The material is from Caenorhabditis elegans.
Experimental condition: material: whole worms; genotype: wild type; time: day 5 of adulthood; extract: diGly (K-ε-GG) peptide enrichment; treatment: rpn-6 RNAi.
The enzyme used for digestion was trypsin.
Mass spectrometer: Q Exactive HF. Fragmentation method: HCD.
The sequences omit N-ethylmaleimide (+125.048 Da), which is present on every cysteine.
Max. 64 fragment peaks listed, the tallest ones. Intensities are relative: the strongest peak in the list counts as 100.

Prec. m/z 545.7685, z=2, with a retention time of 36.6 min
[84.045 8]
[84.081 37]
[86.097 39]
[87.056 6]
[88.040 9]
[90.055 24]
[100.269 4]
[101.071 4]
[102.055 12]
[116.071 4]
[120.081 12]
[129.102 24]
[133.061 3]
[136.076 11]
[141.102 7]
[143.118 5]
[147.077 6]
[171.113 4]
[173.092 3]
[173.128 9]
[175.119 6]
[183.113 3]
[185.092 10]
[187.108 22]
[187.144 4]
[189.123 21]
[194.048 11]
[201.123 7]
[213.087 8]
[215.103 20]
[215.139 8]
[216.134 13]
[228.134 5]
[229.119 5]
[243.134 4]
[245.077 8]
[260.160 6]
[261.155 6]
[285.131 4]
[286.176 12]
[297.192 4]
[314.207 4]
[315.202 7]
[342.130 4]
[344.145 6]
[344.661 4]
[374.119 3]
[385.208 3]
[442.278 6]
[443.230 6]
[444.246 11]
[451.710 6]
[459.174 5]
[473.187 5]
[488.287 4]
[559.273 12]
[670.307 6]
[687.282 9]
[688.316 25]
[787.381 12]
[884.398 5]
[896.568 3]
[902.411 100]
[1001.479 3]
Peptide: SKVEDEVDVA (almost certain)
Modified residues: none | Chemical formula: C45H75N11O20 | Intensity explained: 52% | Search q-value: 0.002 | Protein match: Uncharacterized protein T28D9.1 (T28D9.1, Q10020) | Position in protein: 109-118 | Residues whose order the peaks leave open: S1-K2
Peak labels: 84.045: imm E-H2O, 84.081: imm K-NH3, 88.040: imm D, 90.055: y(1), 102.055: imm E, 171.113: y(2)-H2O, 189.123: y(2), 216.134: b(2), 297.192: b(3)-H2O, 315.202: b(3), 344.145: VED internal, 344.661: b(6)^2+, 374.119: EDE internal, 385.208: y(4)-H2O, 444.246: b(4), 451.710: b(8)^2+, 459.174: DEVD internal, 473.187: VEDE internal, 559.273: b(5), 670.307: b(6)-H2O, 688.316: b(6), 787.381: b(7), 884.398: b(8)-H2O, 902.411: b(8), 1001.479: b(9)